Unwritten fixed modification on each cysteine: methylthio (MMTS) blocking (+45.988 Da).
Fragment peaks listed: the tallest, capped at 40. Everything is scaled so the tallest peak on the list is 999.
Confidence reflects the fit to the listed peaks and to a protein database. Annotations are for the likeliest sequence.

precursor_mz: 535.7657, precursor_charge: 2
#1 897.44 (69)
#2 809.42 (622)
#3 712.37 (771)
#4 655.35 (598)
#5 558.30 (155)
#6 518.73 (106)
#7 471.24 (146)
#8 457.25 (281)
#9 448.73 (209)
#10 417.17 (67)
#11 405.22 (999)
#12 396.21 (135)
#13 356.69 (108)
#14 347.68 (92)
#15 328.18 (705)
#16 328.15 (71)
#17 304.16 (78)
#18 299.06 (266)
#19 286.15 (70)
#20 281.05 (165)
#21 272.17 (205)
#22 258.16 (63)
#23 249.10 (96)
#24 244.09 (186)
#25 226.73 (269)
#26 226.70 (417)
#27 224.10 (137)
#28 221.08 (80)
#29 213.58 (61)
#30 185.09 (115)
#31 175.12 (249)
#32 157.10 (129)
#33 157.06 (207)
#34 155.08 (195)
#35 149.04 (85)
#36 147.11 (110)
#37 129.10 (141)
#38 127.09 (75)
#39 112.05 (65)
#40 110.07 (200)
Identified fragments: y8^2 = 405.22; y7 = 712.37; y6^2 = 328.18; y8 = 809.42; y6 = 655.35; y4 = 457.25; y1 = 175.12; y9^2 = 448.73; b2-H2O = 157.06; y2 = 272.17; int(PG) = 155.08; b3-H2O = 244.09; y5 = 558.30; y8-H2O^2 = 396.21; int(SP-CO) = 157.10; int(SP) = 185.09; y7^2 = 356.69; y7-H2O^2 = 347.68; int(PG-CO) = 127.09
Top hit: SSSPGPTGQPR
Assignment confidence: 99%
Molecular formula: C43H71N15O17
Theoretical neutral mass: 1069.5152 Da
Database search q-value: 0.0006
Observed mass: 1069.517 Da

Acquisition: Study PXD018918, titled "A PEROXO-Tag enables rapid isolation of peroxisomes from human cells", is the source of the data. Species: Homo sapiens. Recorded for this sample: strain: HEK293T; material: whole-cell lysate; extract: none (whole-cell digest); pool: Control-PEROXO and HA-PEROXO cells combined, high pH fractionated. Cleavage enzyme: trypsin. Tandem mass spectra were obtained on Q Exactive HF-X.